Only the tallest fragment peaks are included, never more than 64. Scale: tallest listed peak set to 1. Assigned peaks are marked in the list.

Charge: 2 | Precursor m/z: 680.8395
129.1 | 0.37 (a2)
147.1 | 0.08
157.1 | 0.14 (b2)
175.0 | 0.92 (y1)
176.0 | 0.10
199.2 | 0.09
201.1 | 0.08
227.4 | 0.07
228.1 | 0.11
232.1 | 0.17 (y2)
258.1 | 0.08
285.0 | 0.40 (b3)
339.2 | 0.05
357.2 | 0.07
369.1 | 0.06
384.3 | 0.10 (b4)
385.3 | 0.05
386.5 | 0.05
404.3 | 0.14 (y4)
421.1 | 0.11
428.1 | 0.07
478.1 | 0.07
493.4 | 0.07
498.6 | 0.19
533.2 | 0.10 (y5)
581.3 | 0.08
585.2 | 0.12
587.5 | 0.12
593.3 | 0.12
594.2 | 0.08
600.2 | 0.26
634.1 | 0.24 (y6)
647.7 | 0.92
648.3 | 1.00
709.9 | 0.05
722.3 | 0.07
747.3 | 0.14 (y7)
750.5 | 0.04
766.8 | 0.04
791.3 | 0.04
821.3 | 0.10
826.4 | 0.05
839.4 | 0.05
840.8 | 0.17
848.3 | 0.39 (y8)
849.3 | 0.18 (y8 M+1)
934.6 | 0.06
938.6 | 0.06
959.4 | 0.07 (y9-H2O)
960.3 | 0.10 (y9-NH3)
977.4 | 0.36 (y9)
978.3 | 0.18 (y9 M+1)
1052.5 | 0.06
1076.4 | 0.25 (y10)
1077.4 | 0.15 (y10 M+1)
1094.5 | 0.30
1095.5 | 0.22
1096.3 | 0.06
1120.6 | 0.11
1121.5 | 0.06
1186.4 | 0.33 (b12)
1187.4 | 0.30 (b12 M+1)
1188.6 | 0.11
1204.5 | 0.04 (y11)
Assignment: GVQVETITEGDGR, 99%
Elemental formula: C55H93N17O23 | Calculated monoisotopic mass: 1359.6630 Da | Precursor error: +1.0 ppm | Intensity explained: 47% | Observed mass: 1359.664 Da | Residues the ladder does not order: G1-V2, G10-D11

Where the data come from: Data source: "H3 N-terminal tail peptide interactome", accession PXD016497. The sample was sourced from Xenopus laevis. Proteolytic enzyme: trypsin. Mass spectrometer Orbitrap Fusion, fragmentation HCD. The fragment scans are low resolution (about ±0.5 m/z).